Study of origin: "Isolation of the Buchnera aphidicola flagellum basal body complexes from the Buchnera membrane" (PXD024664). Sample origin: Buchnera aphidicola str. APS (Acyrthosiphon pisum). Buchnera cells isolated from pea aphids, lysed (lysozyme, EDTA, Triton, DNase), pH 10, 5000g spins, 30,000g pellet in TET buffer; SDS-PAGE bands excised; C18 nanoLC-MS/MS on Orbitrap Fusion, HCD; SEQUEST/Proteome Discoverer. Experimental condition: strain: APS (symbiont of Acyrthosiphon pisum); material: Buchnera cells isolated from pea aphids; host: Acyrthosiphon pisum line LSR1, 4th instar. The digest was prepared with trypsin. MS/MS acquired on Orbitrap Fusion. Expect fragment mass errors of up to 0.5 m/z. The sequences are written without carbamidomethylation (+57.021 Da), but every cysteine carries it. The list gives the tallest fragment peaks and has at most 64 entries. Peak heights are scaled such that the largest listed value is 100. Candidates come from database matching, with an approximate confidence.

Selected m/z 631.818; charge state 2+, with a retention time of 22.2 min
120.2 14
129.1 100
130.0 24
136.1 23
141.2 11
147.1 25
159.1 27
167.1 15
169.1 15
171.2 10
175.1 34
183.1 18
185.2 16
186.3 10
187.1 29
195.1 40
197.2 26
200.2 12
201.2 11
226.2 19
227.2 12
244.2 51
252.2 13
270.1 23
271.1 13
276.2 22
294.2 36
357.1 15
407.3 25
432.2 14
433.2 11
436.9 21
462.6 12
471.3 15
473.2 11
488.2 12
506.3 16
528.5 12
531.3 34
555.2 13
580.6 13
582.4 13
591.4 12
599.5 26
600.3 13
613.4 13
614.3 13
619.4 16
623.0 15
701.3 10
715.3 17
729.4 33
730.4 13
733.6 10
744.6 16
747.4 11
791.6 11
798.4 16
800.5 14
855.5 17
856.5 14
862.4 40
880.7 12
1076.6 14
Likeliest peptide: VSTLDM[+15.9949]ENIPK
How sure: 99%
Formula: C53H91N13O20S | Explained intensity: 34% | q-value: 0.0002 | Source protein: Asparagine--tRNA ligase (asnS, P57441) | Neutral mass: 1261.621 Da
Identified fragments: 147.1 (y1); 244.2 (y2); 357.1 (y3); 471.3 (y4); 747.4 (y6); 862.4 (y7); 1076.6 (y9); 187.1 (b2); 129.1 (y1-H2O); 226.2 (y2-H2O); 169.1 (b2-H2O); 270.1 (b3-H2O); 159.1 (a2); 488.2 (y8^2 or a5); 582.4 (y10^2 or y5-H2O); 623.0 (parent-H2O^2)